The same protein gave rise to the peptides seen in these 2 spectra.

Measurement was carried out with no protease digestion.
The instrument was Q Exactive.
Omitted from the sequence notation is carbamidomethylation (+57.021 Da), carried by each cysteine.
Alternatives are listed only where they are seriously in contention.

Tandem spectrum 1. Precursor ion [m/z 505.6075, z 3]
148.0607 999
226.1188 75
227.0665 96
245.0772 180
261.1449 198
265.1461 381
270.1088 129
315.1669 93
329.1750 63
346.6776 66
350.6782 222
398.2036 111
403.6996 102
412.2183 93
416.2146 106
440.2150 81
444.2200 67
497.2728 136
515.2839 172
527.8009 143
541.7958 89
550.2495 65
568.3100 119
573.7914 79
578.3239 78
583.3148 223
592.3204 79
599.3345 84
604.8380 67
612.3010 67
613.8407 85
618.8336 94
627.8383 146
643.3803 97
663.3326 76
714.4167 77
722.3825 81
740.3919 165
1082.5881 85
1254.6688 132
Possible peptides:
#1 ADKTVKGPDGLTALE (99%)
Ions assigned:
148.0607	y1
261.1449	y2
270.1088	int. GPD
315.1669	b3
398.2036	b4-H2O
416.2146	b4
497.2728	b5-H2O
515.2839	b5
541.7958	b11++
583.3148	b12-H2O++
592.3204	b12++
618.8336	b13-H2O++
627.8383	b13++
643.3803	b6
722.3825	y14++
1082.5881	b11
1254.6688	b13

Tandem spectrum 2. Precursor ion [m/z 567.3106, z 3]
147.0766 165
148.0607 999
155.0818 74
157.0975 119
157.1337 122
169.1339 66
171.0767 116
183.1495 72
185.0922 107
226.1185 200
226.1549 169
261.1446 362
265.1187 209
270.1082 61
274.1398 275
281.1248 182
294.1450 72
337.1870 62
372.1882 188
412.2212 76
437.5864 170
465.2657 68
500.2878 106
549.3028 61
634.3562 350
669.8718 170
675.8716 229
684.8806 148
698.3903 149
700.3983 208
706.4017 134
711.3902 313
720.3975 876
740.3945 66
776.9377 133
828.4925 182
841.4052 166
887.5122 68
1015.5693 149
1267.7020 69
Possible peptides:
#1 KGADKTVKGPDGLTALE (99%)
Ions assigned:
148.0607	y1
155.0818	int. GP
261.1446	y2
270.1082	int. GPD
372.1882	b4
500.2878	b5
549.3028	b11++
634.3562	b13++
675.8716	b14-H2O++
684.8806	b14++
700.3983	b7
711.3902	b15-H2O++
720.3975	b15++
776.9377	b16++
828.4925	b8
1267.7020	b13

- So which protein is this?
  Myotrophin (Mtpn, P62774, Mus musculus).

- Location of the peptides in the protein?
  KGADKTVKGPDGLTALE (90-106), ADKTVKGPDGLTALE (92-106).

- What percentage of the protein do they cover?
  17 of 118 amino acid residues (14%).